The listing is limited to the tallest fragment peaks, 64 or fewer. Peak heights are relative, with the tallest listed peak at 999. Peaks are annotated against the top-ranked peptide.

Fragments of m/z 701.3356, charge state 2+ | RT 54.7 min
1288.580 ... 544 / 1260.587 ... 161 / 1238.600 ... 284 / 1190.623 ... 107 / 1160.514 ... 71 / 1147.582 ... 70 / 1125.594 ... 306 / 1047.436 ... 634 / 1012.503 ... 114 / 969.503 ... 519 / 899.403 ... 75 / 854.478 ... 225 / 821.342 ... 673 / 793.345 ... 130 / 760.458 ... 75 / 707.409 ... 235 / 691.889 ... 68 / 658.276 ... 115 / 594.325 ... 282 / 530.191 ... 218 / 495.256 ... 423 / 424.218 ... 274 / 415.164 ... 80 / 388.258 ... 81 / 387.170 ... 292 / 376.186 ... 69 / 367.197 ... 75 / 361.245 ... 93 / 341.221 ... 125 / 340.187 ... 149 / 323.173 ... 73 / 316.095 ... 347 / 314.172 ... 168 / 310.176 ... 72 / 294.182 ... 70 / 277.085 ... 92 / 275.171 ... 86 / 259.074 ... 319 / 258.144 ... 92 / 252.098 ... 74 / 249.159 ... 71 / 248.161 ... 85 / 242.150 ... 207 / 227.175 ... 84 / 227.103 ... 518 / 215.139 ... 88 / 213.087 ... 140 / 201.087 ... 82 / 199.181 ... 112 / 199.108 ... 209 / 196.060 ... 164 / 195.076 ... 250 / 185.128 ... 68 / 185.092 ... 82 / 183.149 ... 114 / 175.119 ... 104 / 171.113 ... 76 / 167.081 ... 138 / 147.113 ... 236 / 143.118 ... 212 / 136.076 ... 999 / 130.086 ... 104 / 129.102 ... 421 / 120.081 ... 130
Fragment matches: 147.11 is y1 +K, 310.18 is y2 +Y, 367.20 is y3 +G, 424.22 is y4 +G, 495.26 is y5 +A, 594.33 is y6 +V, 707.41 is y7 +L, 854.48 is y8 +F, 969.50 is y9 +D, 1125.59 is y11 +GV, 277.09 is b2 +EM(+15.99), 129.10 is y1-H2O, 130.09 is y1-NH3, 213.09 is b2-CH4SO, 259.07 is b2-H2O, 316.10 is b3-H2O, 415.16 is b4-H2O, 530.19 is b5-H2O, 376.19 is int(DFL), 120.08 is immonium F, 136.08 is immonium Y
Match: EM(+15.99)GVDFLVAGGYK (0.90)
Modified residues: oxidation on M2 | Monoisotopic mass: 1400.6646 Da | Precursor error: -5.7 ppm | Share of listed intensity explained: 44% | Order taken from the database: E1-M2, G3-V4

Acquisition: Experimental condition: organism: Metallosphaera javensis; material: whole cells; treatment: none (host monoculture). Enzyme: trypsin. The measurements used Orbitrap Exploris 480 as the mass spectrometer and HCD for fragmentation.